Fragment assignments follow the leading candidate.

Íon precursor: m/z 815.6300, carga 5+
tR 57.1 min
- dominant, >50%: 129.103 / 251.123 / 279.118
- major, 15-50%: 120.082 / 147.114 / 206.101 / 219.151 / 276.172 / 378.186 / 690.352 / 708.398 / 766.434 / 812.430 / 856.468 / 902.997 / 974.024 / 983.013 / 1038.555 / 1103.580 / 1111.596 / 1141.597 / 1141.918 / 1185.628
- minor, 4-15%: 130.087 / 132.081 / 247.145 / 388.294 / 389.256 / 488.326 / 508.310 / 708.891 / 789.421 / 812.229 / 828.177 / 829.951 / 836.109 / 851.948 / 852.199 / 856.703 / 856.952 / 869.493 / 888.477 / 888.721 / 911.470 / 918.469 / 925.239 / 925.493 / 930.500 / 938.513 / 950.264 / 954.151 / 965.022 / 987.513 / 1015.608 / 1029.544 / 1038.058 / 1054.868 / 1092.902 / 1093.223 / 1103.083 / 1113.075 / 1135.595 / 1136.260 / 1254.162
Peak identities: 147.114 y1, 388.294 y3, 1015.608 y8, 508.310 y8^2, 708.398 y11^2, 902.997 y14^2, 938.513 y15^2, 974.024 y16^2, 1038.058 y17^2, 1111.596 y18^2, 836.109 y20^3, 1103.580 y27^3, 789.421 y32^5, 279.118 b2, 378.186 b3, 766.434 b6, 1135.595 b19^2, 129.103 y1-H2O, 130.087 y1-NH3, 965.022 y16-H2O^2, 1029.544 y17-NH3^2, 1103.083 y18-NH3^2, 918.469 b15-NH3^2, 251.123 a2, 812.229 p-NH3^5, 219.151 internal FV-CO, 247.145 internal FV, 276.172 internal FK, 389.256 internal FKI, 488.326 internal VFKI, 120.082 immonium F, 812.430 p-NH3^5 iso1, 1038.555 y17^2 iso1
Interpretation: MFVFKITTTKQQDHFFQAAFLEERDAWVRDIKK (good)
Mods: none | Chemical formula: C189H285N49O50S | Monoisotopic mass: 4073.0986 Da | Mass error: +3.7 ppm | Intensity explained: 66% | Cleavages seen: 14 of 32 | Protein match: Pleckstrin (PLEK, P08567) | Precursor neutral mass: 4073.114 Da | Order not shown by the fragments: F4-I6, T7-D13, H14-F15, F20-E22, E23-D25, A26-D30, I31-K32

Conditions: The sample was sourced from Homo sapiens. Digest: trypsin. Fragmentation = HCD.